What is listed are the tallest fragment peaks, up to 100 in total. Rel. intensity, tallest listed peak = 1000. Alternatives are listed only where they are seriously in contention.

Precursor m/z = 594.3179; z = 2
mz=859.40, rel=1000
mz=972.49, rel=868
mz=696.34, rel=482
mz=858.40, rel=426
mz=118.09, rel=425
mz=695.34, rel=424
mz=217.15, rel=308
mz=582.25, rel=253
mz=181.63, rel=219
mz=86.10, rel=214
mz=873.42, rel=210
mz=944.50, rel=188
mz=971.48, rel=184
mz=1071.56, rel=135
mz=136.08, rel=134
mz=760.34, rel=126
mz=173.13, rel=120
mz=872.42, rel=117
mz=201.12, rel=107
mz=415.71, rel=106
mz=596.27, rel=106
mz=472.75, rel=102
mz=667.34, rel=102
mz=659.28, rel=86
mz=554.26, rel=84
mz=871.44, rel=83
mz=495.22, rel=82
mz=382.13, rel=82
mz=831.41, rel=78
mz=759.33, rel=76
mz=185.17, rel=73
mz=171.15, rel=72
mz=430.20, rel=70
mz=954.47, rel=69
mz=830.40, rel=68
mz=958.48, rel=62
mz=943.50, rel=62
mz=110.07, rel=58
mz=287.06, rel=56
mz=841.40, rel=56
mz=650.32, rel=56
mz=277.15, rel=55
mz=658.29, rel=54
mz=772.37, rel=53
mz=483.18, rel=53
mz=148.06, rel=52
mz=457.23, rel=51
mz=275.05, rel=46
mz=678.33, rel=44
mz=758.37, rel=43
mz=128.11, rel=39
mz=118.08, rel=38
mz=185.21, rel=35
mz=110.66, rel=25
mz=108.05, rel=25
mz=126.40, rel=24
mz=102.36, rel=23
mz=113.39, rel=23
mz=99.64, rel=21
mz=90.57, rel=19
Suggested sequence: VTDEHIYLVV - very strong
Modifications: none
Matched intensity: 37%
Bonds covered: 6 of 9
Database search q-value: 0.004
Residues whose order the peaks leave open: V1-T2, D3-H5
Ion assignments: {"immonium L/I": 86.10, "immonium H": 110.07, "y1": 118.09, "immonium Y": 136.08, "a2": 173.13, "b2": 201.12, "y2": 217.15, "int DEH": 382.13, "int TDEH": 483.18, "int DEHI": 495.22, "a5": 554.26, "b5": 582.25, "a6": 667.34, "b6": 695.34, "b7": 858.40, "b8": 971.48}

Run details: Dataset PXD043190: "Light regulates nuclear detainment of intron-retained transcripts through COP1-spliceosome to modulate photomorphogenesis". Sample organism: Arabidopsis thaliana. The sample: genotype: DCS1 overexpression (YFP tag); treatment: immunoprecipitation bait DCS1 (YFP tag). Digested with trypsin. Data were collected with HCD fragmentation on Orbitrap Fusion.